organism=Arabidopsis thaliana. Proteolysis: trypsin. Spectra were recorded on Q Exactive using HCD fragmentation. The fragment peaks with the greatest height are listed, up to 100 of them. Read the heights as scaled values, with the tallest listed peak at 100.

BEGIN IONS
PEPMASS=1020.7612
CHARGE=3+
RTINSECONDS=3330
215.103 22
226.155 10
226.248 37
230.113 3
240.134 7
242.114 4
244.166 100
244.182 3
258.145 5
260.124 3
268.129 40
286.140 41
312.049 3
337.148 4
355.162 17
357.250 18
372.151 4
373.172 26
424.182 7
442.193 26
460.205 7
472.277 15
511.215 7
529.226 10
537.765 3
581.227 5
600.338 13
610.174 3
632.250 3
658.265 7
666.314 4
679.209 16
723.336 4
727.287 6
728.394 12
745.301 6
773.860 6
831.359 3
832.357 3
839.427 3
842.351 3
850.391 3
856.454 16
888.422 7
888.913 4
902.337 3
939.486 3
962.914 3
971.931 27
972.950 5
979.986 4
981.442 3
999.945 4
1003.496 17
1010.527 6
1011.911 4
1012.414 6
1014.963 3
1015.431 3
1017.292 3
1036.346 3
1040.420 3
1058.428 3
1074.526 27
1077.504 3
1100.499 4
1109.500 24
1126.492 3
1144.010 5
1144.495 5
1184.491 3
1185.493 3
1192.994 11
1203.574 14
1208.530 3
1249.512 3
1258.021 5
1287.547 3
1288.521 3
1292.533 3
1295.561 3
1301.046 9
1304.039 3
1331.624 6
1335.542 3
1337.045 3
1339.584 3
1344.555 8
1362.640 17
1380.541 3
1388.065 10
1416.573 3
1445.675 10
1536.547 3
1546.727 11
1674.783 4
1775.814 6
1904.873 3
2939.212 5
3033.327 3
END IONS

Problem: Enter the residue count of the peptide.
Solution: A total of 27 residues.

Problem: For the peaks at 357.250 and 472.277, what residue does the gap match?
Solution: Here the gap is 115.027, a match for aspartate (D) with its residue mass of 115.027.

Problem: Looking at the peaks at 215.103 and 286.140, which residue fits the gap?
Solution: The step is 71.037; alanine (A) has residue mass 71.037 and matches it.

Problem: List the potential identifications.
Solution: (ac)-ATASSSES(ph)PSEETQTNQEAM(ox)QQQDLPK (confidence 95%)

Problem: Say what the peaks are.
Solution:
b2	215.10
y2-H2O	226.16
internal-TQ	230.11
internal-TAS-H2O	242.11
y2	244.17
a3	258.15
internal-TAS	260.12
b3-H2O	268.13
b3	286.14
b4-H2O	355.16
y3	357.25
internal-NQE	372.15
b4	373.17
b5-H2O	442.19
b5	460.21
y4	472.28
b6-H2O	529.23
y9 2+	537.77
y5	600.34
b7-H2O	658.27
y11 2+	666.31
y12 2+	723.34
y6	728.39
b8-H3PO4	745.30
y13 2+	773.86
y7-NH3	839.43
b9-H3PO4	842.35
y7	856.45
y15 2+	888.42
y8-CH4SO	939.49
y8	1003.50
y9-CH4SO	1010.53
b11-H3PO4	1058.43
y9	1074.53
y19-CH4SO 2+	1077.50
y19-H2O 2+	1100.50
y19 2+	1109.50
y20-H3PO4 2+	1144.01
y20-NH3 2+	1184.49
y20 2+	1192.99
y10	1203.57
y21-H3PO4 2+	1208.53
b13-H3PO4	1288.52
y22-NH3 2+	1292.53
y23-H3PO4 2+	1295.56
y22 2+	1301.05
y11	1331.62
y23-H2O 2+	1335.54
y23 2+	1344.56
y24 2+	1388.07
b14-H3PO4	1416.57
y12	1445.68
y13	1546.73
y14	1674.78
y15	1775.81
y16	1904.87

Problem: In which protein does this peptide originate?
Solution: FAM63A-like protein (DUF544) (At4g11860, Q8LE63), residues 2 to 28; it is shared, with other genes numbering 1.

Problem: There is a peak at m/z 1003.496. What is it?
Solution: m/z 1003.496 is due to y8, that is, the last 8 residues (MQQQDLPK), charge 1+.